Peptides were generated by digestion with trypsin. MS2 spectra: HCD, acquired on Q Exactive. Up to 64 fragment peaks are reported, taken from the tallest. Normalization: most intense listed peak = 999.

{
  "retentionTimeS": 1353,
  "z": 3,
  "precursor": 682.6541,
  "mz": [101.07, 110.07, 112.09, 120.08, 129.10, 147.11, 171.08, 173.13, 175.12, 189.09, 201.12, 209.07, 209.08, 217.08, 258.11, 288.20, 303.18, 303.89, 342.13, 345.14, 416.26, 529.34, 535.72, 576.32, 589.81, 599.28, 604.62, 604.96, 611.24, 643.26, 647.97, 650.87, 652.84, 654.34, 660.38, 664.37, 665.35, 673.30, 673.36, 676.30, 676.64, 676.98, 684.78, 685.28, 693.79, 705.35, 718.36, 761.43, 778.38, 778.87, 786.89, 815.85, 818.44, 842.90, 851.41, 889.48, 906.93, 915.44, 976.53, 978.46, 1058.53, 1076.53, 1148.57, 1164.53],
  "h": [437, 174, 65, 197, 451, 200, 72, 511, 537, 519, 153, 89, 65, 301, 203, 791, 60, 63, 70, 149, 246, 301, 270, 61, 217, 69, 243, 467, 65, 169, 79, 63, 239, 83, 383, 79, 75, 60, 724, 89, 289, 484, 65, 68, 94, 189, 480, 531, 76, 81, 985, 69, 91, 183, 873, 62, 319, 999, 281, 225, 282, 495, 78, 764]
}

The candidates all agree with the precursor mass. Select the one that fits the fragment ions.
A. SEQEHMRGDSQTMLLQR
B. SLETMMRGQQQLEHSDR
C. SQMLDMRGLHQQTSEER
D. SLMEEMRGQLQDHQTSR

Result: A, SEQEHMRGDSQTMLLQR. Count the b and y ions that match: 21 for A, 3 for B, 1 for C and 2 for D.

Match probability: 0.99
Marked peaks:
101.07,imm Q
110.07,imm H
112.09,imm R-17
175.12,y1
189.09,a2
217.08,b2
258.11,int. EQ
303.18,y2
345.14,b3
416.26,y3
529.34,y4
535.72,b9^2+
611.24,b5
643.26,b11^2+
652.84,y11^2+
660.38,y5
676.64,p-18^3+
676.98,p-17^3+
684.78,b12-18^2+
685.28,b12-17^2+
693.79,b12^2+
718.36,y12^2+
761.43,y6
778.38,y13-17^2+
786.89,y13^2+
815.85,b14^2+
842.90,y14-17^2+
851.41,y14^2+
889.48,y7
906.93,y15-17^2+
915.44,y15^2+
976.53,y8
1148.57,y10